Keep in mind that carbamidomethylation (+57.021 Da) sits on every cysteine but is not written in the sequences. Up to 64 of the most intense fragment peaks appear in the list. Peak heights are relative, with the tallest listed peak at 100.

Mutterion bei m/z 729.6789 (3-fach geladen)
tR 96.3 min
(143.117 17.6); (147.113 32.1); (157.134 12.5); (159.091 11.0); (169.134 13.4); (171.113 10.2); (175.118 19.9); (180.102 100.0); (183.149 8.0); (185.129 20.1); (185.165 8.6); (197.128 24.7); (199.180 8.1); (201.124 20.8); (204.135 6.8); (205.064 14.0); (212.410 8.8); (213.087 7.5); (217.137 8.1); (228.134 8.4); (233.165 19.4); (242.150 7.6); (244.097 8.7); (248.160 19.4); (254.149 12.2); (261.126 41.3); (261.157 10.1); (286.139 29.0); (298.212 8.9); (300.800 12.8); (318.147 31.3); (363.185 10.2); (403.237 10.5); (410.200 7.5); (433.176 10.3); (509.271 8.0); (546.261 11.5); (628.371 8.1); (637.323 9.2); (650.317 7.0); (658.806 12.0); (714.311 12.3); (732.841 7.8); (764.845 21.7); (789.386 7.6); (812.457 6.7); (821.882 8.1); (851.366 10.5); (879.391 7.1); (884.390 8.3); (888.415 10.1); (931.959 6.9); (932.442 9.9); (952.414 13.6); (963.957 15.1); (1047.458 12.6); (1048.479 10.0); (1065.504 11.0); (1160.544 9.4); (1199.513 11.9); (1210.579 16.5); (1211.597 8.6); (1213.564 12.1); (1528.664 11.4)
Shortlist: {"IM(ox)GLDLPDGGHLTHGFM(ox)TDK": 0.99}
Mods: oxidation on M2 and oxidation on M17; Formula: C94H147N25O31S2; Calculated monoisotopic mass: 2186.0136 Da; Error: +0.6 ppm; Explained intensity: 39%; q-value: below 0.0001; Residues whose order the peaks leave open: I1-M2, L4-D5, P7-D8, G9-H11, G15-M17, T18-D19
Ions assigned: 147.113 -> y1 | 363.185 -> y3 | 714.311 -> y6 | 851.366 -> y7 | 952.414 -> y8 | 1065.504 -> y9 | 658.806 -> y12²⁺ | 1528.664 -> y14 | 764.845 -> y14²⁺ | 963.957 -> y18²⁺ | 261.126 -> b2 | 318.147 -> b3 | 546.261 -> b5 | 650.317 -> y6-CH4SO | 888.415 -> y8-CH4SO | 1048.479 -> y9-NH3 | 732.841 -> y14-CH4SO²⁺ | 931.959 -> y18-CH4SO²⁺ | 197.128 -> b2-CH4SO | 254.149 -> b3-CH4SO | 286.139 -> int(GLD) | 433.176 -> int(M(ox)GLD)

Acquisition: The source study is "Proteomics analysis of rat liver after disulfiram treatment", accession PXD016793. Sample origin: Rattus norvegicus. Experimental condition: strain: Sprague-Dawley; material: liver; treatment: disulfiram; dose: 100 mg/kg body weight; medium: standard diet; time: 12 weeks. Digestion of the proteins employed trypsin. Instrument used: Q Exactive. Fragmentation used: HCD.